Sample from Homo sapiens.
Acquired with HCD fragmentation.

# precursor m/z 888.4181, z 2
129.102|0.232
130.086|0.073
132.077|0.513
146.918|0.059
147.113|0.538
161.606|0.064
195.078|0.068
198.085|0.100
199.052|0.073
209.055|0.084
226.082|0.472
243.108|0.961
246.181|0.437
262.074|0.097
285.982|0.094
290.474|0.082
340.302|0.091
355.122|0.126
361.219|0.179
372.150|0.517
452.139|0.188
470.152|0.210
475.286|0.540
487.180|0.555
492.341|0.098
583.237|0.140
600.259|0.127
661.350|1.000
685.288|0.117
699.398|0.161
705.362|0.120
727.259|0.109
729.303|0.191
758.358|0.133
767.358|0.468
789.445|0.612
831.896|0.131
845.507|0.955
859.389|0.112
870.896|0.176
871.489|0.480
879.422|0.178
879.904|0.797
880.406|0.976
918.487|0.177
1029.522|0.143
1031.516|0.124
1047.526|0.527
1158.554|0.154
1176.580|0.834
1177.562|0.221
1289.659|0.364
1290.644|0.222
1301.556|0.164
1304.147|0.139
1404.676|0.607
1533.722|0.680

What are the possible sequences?
NQEDLEEEKGETQVK
P(correct): 99%

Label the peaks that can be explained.
y(1)-H2O+ (129.102) | y(1)-NH3+ (130.086) | y(1)+ (147.113) | b(2)-NH3+ (226.082) | b(2)+ (243.108) | y(2)+ (246.181) | b(3)-NH3+ (355.122) | b(3)+ (372.150) | b(4)-NH3+ (470.152) | y(4)+ (475.286) | b(4)+ (487.180) | b(5)-NH3+ (583.237) | b(5)+ (600.259) | y(6)+ (661.350) | b(6)+ (729.303) | y(13)-H2O++ (758.358) | y(13)++ (767.358) | y(7)+ (789.445) | precursor-NH3++ (879.904) | precursor-NH3++ isotope (880.406) | y(8)+ (918.487) | y(9)-H2O+ (1029.522) | y(9)+ (1047.526) | y(10)-H2O+ (1158.554) | y(10)+ (1176.580) | y(11)+ (1289.659) | b(11)+ (1301.556) | y(12)+ (1404.676) | y(13)+ (1533.722)

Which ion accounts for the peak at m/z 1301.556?
The peak at m/z 1301.556 belongs to b(11)+, i.e. the first 11 residues (NQEDLEEEKGE), charge 1+.

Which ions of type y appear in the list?
y1, y2, y4, y6, y7, y8, y9, y10, y11, y12 and y13.

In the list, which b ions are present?
b2, b3, b4, b5, b6 and b11.